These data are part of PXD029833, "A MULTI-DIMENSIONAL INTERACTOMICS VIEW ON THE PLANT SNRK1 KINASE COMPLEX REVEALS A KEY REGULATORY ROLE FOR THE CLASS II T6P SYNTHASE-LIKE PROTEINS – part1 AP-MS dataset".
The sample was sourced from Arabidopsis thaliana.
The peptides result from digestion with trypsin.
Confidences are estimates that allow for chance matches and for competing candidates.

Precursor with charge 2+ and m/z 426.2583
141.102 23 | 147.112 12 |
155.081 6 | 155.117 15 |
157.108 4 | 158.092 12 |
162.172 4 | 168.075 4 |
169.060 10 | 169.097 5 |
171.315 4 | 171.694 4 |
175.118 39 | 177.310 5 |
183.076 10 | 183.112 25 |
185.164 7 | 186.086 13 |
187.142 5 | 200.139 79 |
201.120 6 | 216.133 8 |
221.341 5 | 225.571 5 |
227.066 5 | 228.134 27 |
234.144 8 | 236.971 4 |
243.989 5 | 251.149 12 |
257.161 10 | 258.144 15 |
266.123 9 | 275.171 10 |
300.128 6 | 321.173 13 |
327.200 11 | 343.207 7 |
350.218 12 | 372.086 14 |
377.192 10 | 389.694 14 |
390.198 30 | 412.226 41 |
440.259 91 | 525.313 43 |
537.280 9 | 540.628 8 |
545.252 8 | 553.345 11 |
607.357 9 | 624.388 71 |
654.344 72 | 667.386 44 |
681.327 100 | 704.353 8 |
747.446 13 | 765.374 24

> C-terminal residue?
Lysine, i.e. K.

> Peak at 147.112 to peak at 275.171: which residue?
The step is 128.059; glutamine (Q) has residue mass 128.059 and matches it.

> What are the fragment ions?
147.11 = y1 +K | 275.17 = y2 +Q | 412.23 = y3 +H | 525.31 = y4 +L | 624.39 = y5 +V | 228.13 = b2 +NL | 327.20 = b3 +V | 257.16 = y2-18 | 258.14 = y2-17 | 607.36 = y5-17 | 200.14 = a2 | 350.22 = internal-VLH

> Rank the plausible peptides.
1. NLVLHQK, 0.98

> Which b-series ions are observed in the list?
b2 and b3.

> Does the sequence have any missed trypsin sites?
No.

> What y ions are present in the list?
y1, y2, y3, y4 and y5.